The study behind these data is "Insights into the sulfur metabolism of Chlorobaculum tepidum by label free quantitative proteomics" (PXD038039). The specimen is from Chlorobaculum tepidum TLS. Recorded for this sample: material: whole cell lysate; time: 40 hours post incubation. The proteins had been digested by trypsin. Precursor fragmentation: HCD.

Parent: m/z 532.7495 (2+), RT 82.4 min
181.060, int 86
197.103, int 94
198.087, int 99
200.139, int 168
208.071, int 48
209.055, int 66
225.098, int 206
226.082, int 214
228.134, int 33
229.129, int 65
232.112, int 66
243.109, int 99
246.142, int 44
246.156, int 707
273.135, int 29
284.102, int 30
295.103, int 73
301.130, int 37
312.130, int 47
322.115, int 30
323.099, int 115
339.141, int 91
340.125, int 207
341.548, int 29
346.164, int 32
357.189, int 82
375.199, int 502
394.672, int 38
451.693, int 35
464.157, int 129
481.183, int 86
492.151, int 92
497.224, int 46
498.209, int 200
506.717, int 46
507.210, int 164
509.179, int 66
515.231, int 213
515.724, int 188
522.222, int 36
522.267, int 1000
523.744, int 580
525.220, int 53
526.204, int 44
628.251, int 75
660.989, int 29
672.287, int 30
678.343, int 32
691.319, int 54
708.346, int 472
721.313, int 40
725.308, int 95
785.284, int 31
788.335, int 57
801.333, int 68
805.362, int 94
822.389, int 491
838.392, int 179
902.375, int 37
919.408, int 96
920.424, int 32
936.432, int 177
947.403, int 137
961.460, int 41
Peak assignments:
- 522.267: y4
- 246.156: y2
- 523.744: precursor-H2O(2+)
- 375.199: y3
- 822.389: y6
- 708.346: y5
- 226.082: b2-NH3
- 340.125: b3-NH3
- 225.098: b2-H2O
- 936.432: y7
- 243.109: b2
- 919.408: y7-NH3
- 805.362: y6-NH3
- 339.141: b3-H2O
- 357.189: y3-H2O
- 801.333: b6-H2O
- 229.129: y2-NH3
- 691.319: y5-NH3
- 525.220: b4-H2O
- 526.204: b4-NH3
- 301.130: NW internal
- 346.164: y5-NH3(2+)
- 672.287: b5-H2O
- 273.135: NW-CO internal
Peptide: QNNWFEAR [0.99]
Molecular formula: C47H65N15O14
Theoretical neutral mass: 1063.4835 Da
Precursor mass error: +0.8 ppm
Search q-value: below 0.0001
From protein: Outer membrane lipoprotein BamD-like domain-containing protein (CT0017, Q8KGF1)
Precursor neutral mass: 1063.484 Da
Order taken from the database: A7-R8